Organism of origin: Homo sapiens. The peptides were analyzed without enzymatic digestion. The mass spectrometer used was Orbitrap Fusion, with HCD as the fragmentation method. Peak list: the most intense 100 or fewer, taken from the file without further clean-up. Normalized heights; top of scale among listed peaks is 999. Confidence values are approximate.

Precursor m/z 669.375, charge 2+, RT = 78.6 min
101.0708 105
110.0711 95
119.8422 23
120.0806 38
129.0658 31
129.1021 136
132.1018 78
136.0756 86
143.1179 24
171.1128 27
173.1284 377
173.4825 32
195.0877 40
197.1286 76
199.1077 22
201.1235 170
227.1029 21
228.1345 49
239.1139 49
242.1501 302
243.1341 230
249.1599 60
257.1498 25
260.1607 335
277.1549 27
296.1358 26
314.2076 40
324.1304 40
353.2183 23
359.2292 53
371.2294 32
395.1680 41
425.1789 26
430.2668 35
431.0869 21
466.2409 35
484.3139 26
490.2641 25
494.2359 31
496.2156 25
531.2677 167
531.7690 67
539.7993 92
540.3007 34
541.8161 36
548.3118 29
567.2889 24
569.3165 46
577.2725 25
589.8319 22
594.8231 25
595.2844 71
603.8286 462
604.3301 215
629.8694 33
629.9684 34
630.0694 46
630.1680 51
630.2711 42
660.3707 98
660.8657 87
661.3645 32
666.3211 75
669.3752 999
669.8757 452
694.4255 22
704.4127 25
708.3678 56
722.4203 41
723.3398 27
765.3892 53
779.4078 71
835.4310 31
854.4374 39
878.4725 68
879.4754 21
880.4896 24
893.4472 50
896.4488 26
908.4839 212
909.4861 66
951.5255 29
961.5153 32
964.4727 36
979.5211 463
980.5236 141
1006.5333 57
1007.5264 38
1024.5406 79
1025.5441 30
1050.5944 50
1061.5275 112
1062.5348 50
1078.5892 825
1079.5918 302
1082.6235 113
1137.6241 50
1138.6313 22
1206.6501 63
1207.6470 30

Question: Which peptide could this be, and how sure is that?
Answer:
1. SLLGLTHGEAVQL (confidence 99%)

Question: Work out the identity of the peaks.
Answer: {"669.3752": "p^2", "1078.5892": "b11", "979.5211": "b10", "603.8286": "b12^2", "669.8757": "p^2+i", "173.1284": "a2", "260.1607": "y2", "242.1501": "y2-H2O", "1079.5918": "b11+i", "243.1341": "y2-NH3", "604.3301": "b12^2+i", "908.4839": "b9", "201.1235": "b2", "980.5236": "b10+i", "101.0708": "immonium Q", "660.3707": "p-H2O^2", "110.0711": "immonium H", "539.7993": "b11^2", "1024.5406": "y10", "132.1018": "y1", "909.4861": "b9+i", "1206.6501": "b12", "1006.5333": "y10-H2O", "359.2292": "y3", "1050.5944": "a11", "1137.6241": "y11", "228.1345": "internal VQ", "239.1139": "internal TH", "569.3165": "y11^2", "722.4203": "b7", "395.1680": "internal HGEA", "314.2076": "b3", "324.1304": "internal HGE", "195.0877": "internal HG", "854.4374": "y8", "430.2668": "y4", "540.3007": "b11^2+i", "961.5153": "b10-H2O", "371.2294": "b4", "1025.5441": "y10+i", "1207.6470": "b12+i", "951.5255": "a10", "171.1128": "internal LG", "296.1358": "internal THG", "425.1789": "internal THGE", "484.3139": "b5", "490.2641": "b10^2", "594.8231": "b12-H2O^2", "704.4127": "b7-H2O", "143.1179": "internal LG-CO", "880.4896": "a9", "353.2183": "b4-H2O", "694.4255": "a7", "1138.6313": "y11+i"}

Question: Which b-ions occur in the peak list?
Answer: b2, b3, b4, b5, b7, b9, b10, b11 and b12.